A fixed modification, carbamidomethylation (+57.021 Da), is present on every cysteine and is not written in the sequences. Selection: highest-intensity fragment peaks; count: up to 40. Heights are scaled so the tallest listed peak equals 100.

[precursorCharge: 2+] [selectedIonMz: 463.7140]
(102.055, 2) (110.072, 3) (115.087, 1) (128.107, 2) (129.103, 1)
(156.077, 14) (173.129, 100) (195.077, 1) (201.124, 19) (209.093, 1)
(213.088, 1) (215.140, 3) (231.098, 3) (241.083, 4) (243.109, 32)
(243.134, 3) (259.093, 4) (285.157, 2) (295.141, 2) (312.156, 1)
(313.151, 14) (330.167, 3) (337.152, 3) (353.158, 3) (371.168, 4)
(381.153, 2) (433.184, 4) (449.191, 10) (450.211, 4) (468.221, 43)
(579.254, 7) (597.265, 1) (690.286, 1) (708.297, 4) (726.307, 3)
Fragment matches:
ion	m/z
y1 +H	156.077
y2 +S	243.109
y3 +Q	371.168
y4 +P	468.221
y5 +E	597.265
y6 +E	726.307
b2 +SL	201.124
b3 +E	330.167
y3-H2O	353.158
y4-H2O	450.211
y5-H2O	579.254
y6-H2O	708.297
b3-H2O	312.156
a2	173.129
LE-CO internal	215.140
EE-CO internal	231.098
EE-H2O internal	241.083
LE internal	243.134
EE internal	259.093
PQS-H2O internal	295.141
PQS internal	313.151
immonium E	102.055
immonium H	110.072
Proposed sequence: SLEEPQSH
Posterior probability: 99%
Modified residues: none | Elemental formula: C38H59N11O16 | Monoisotopic mass: 925.4141 Da | Error: -0.7 ppm | Bonds covered: 6 of 7 | From protein: Heat shock protein 90 (hsp-90, Q18688) | Protein positions: 647-654 | Residues the ladder does not order: S1-L2

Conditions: Biological source: Caenorhabditis elegans. Sample details: strain: syp-4::ha(ie29); gfp::cosa-1(meIs8); genotype: HA-tagged SYP-4, GFP-tagged COSA-1; material: meiotic nuclei from germline; time: young adult (48 hours after L1); medium: peptone-enriched nematode growth medium with E. coli OP50; treatment: bait: anti-HA antibody (SYP-4::HA); extract: anti-HA immunoprecipitation, in-gel digestion. Enzymatic digestion was performed using chymotrypsin.